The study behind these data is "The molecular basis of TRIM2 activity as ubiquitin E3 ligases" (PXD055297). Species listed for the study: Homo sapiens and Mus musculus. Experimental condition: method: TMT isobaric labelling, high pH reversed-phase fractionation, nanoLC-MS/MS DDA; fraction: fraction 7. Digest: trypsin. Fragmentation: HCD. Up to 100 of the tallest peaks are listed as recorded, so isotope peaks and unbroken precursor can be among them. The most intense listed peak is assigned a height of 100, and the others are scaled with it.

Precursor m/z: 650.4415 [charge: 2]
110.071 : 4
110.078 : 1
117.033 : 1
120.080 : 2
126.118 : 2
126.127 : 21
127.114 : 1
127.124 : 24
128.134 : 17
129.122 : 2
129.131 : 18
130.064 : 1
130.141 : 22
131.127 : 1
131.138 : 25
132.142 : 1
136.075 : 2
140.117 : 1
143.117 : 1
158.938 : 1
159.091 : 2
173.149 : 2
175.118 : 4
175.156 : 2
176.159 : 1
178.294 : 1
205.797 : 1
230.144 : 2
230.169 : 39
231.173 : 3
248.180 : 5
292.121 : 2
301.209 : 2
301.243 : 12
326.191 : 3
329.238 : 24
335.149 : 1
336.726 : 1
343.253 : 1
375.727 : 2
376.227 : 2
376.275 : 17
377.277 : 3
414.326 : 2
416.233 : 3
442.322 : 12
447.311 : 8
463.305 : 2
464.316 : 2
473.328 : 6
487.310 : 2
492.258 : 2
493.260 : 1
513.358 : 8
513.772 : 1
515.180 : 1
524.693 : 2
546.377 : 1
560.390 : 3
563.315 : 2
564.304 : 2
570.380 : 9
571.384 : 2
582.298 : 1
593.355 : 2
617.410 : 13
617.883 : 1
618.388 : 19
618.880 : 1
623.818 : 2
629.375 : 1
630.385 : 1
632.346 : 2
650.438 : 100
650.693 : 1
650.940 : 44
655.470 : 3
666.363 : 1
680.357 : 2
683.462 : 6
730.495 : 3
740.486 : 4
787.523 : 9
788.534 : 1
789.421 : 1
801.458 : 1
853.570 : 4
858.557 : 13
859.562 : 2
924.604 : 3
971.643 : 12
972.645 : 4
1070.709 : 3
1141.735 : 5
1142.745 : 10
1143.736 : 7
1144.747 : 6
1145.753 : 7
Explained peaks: reporter at 126.118; reporter at 126.127; reporter at 127.124; reporter at 128.134; reporter at 129.131; reporter at 130.141; reporter at 131.138; reporter isotope at 132.142; cleaved tag at 230.169; cleaved tag isotope at 231.173; a1 at 301.243; b1 at 329.238; y1 at 376.275; y1 isotope at 377.277; a2 at 414.326; b2 at 442.322; y2 at 447.311; b3 at 513.358; y3 at 560.390; b4 at 570.380; b4 isotope at 571.384; y4 at 617.410; parent++ at 650.438; parent++ isotope at 650.940; a5 at 655.470; b5 at 683.462; y5 at 730.495; b6 at 740.486; y6 at 787.523; b7 at 853.570; y7 at 858.557; y7 isotope at 859.562; b8 at 924.604; y8 at 971.643; y8 isotope at 972.645
Top candidate: (tmt)-VIAGIGLAK(tmt)
P(correct): 0.99
Next best: none
Modified residues: a TMT 6/10/11-plex tag on the N-terminus and a TMT 6/10/11-plex tag on K9
Formula: C55[13C]8H112N12[15N]2O14
Calculated mass: 1298.8692 Da
Backbone bonds with an ion: 8 of 8
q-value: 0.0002
Precursor neutral mass: 1298.868 Da